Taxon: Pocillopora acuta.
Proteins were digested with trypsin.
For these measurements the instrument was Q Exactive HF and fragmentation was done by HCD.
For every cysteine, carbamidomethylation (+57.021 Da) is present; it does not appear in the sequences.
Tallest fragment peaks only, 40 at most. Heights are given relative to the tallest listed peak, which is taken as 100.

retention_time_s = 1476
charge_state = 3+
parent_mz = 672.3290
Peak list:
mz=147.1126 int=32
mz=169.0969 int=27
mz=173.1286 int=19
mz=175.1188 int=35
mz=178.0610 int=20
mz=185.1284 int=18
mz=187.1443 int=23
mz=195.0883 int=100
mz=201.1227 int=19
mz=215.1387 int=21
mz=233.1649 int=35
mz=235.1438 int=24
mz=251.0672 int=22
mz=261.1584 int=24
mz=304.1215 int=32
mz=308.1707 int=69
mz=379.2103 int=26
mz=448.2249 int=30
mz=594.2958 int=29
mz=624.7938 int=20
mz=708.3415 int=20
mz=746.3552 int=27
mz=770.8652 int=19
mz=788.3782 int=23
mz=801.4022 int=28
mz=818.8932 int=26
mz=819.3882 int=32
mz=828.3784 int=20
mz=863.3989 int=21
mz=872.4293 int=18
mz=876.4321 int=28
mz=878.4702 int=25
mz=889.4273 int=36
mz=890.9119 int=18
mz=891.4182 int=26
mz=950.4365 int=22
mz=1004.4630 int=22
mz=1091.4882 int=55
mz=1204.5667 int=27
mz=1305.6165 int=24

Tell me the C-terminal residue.
R, arginine.

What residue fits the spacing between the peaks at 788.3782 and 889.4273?
Subtraction gives 101.0491, which matches the residue mass of threonine (T) (101.0477).

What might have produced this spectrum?
1) GHLAPAYTLSDTGHSGAGFR, probability 0.99

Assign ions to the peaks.
AP internal	169.10
LS-CO internal	173.13
y_1	175.12
LA internal	185.13
TL-CO internal	187.14
b_2	195.09
LS internal	201.12
TL internal	215.14
b_3	308.17
b_4	379.21
y_6	594.30
y_8	788.38
b_17(2+)	818.89
b_17(2+) 13C	819.39
y_9	889.43
y_10	1004.46
y_11	1091.49
y_12	1204.57
y_13	1305.62

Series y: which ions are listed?
y1, y6, y8, y9, y10, y11, y12 and y13.